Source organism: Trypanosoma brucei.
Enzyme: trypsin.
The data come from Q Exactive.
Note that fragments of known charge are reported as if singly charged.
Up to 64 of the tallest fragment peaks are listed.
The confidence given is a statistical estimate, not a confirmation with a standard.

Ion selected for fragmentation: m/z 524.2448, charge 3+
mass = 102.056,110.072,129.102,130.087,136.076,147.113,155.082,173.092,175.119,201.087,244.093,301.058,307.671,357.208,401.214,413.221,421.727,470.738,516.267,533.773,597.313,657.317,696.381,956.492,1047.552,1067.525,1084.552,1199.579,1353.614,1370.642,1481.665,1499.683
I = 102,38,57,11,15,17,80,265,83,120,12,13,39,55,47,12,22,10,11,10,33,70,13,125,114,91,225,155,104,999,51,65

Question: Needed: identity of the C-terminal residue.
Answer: Residue: arginine (R).

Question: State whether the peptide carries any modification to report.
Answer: No, nothing to report.

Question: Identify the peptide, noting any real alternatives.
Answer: AEGNDQNEVGRPER
Chance of being right: 99%

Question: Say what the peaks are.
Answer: Imm-E at 102.056 | a2 at 173.092 | y1 at 175.119 | b2 at 201.087 | internal DQ at 244.093 | y5 2+ at 307.671 | y6 2+ at 357.208 | y3 at 401.214 | y7 2+ at 421.727 | y9-H2O 2+ at 533.773 | y5-NH3 at 597.313 | y11 2+ at 657.317 | y6-NH3 at 696.381 | y8 at 956.492 | y9-NH3 at 1067.525 | y9 at 1084.552 | y10 at 1199.579 | y12-NH3 at 1353.614 | y12 at 1370.642 | y13-H2O at 1481.665 | y13 at 1499.683

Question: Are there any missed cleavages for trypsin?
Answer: No missed cleavages.

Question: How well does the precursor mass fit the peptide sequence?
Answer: Calculation gives m/z 524.2450, hence an error of -0.4 ppm.